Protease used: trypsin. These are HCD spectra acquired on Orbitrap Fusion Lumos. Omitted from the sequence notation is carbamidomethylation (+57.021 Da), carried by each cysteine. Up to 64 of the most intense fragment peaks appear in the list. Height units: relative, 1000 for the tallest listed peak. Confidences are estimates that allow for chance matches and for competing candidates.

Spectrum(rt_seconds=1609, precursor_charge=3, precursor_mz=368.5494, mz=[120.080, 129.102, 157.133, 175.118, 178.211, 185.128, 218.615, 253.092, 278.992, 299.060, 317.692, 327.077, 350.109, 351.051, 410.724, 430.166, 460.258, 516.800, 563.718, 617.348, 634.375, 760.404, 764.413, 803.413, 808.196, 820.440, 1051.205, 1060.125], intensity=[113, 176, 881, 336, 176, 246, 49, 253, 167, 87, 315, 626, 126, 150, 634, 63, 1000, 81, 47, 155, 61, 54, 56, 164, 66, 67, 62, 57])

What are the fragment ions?
- y1, 175.118
- y5, 634.375
- y5++, 317.692
- y7, 820.440
- y7++, 410.724
- y8++, 460.258
- y9++, 516.800
- b2, 185.128
- y5-NH3, 617.348
- y7-NH3, 803.413
- a2, 157.133
- Imm-F, 120.080

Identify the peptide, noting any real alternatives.
ALVGEGVFRR, probability 0.99

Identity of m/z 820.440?
The signal at m/z 820.440 is annotated y7: the last 7 residues (GEGVFRR), charge 1+.

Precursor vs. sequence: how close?
Since the calculated m/z is 368.5489, the error works out to +1.5 ppm.